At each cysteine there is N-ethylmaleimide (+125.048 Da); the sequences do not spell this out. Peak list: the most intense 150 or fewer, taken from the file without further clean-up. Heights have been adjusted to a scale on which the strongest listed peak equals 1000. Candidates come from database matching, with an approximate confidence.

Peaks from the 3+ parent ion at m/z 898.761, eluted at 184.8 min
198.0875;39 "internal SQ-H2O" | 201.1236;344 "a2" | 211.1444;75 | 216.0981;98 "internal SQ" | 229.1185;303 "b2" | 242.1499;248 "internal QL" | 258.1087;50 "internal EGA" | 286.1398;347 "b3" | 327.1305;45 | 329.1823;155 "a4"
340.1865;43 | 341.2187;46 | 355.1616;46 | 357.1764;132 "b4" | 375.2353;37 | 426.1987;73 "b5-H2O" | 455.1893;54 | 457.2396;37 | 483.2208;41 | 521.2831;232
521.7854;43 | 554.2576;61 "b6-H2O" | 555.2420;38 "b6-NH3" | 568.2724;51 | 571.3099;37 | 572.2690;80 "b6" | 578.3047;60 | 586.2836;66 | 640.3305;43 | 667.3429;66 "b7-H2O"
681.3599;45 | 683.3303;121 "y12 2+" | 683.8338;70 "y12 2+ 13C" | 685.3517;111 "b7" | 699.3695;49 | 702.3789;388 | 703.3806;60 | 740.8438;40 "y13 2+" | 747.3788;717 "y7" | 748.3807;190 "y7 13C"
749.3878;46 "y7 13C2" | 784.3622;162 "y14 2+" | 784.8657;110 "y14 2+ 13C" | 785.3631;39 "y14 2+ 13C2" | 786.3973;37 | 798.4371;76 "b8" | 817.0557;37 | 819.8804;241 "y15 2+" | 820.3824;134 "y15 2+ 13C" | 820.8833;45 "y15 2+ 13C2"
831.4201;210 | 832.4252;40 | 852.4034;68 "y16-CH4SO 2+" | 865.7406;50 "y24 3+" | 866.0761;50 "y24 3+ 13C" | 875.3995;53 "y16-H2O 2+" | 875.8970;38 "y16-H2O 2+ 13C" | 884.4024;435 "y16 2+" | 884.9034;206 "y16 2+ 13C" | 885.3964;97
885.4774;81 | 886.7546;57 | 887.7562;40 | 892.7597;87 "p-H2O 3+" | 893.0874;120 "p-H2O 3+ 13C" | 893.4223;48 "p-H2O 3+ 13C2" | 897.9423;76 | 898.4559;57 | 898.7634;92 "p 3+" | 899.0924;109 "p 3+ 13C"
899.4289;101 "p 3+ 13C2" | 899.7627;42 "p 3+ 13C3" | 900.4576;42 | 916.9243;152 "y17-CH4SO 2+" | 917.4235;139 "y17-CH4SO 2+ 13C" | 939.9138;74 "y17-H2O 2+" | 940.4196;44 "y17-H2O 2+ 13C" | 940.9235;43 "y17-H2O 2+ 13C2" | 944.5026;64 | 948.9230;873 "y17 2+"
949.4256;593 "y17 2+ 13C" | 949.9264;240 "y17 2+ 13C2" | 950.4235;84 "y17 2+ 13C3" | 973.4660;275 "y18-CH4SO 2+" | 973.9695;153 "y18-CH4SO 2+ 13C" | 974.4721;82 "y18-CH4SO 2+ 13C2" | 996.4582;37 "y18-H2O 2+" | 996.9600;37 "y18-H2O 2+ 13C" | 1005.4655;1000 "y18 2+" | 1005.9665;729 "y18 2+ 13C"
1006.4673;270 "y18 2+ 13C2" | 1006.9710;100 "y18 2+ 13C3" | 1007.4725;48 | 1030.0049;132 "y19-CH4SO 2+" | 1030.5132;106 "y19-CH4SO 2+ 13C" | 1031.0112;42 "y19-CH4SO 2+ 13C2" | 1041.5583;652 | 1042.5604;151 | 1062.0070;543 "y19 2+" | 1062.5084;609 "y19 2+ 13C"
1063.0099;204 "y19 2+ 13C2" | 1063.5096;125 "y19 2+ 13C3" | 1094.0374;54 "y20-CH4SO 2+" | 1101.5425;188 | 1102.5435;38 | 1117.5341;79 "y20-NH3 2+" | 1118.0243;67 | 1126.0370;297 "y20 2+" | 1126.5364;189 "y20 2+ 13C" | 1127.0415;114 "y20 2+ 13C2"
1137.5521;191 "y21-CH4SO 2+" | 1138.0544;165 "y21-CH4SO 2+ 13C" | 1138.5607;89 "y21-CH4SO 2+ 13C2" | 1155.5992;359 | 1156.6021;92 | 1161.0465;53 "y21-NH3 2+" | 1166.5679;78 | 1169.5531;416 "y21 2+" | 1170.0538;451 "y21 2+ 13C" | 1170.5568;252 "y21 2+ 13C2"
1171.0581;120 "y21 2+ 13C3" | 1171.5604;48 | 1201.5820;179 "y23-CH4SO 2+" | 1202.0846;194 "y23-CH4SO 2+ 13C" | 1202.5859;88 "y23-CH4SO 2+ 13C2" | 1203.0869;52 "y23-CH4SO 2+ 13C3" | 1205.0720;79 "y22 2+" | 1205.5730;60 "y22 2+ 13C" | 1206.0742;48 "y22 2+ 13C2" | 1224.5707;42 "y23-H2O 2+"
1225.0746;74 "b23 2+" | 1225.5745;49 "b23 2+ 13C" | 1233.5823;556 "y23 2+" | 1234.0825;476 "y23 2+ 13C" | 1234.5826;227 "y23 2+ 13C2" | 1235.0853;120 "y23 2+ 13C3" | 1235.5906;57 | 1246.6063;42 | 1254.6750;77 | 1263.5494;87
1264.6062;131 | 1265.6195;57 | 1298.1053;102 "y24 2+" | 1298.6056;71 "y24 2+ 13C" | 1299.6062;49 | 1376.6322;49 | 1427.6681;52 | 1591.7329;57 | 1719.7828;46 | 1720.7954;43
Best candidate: VEGASQLLEEASDM(ox)LRSDPYSGPAR 0.99
Mods: oxidation on M14
Molecular formula: C112H180N32O43S
Share of listed intensity explained: 78%
Organism: Drosophila melanogaster
Observed mass: 2693.261 Da

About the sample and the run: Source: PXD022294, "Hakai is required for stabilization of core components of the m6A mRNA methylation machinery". Taxon: Drosophila melanogaster. The sample: strain: S2R+; material: cells; genotype: control knockdown (lacZ dsRNA). Enzymatic digestion was performed using trypsin. The spectra come from Q Exactive Plus, and fragmentation was by HCD.